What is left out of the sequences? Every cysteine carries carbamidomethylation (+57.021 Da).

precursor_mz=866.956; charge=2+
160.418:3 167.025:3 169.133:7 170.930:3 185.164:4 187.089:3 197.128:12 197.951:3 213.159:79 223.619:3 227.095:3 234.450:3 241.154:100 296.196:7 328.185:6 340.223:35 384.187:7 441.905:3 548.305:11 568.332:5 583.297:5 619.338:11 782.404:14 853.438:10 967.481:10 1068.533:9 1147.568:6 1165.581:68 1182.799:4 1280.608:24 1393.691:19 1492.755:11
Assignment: (+26)-TLVLDPTNAYASQSVK (leaning)
Neutral mass: 1731.897 Da
Fragment assignments: a2 at 213.159; b2 at 241.154; int(VLD) at 328.185; b3 at 340.223; int(PTNA) at 384.187; y5 at 548.305; b5 at 568.332; y11 2+ at 583.297; y6 at 619.338; y7 at 782.404; y8 at 853.438; y9 at 967.481; y10 at 1068.533; y11-H2O at 1147.568; y11 at 1165.581; y12 at 1280.608; y13 at 1393.691; y14 at 1492.755

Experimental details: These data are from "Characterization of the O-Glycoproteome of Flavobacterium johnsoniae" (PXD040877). Species of origin: Flavobacterium johnsoniae UW101. Conditions of this sample: strain: UW101; extract: SDS-PAGE gel bands, trypsin digest. Proteolysis: trypsin. Measured on Orbitrap Fusion Lumos.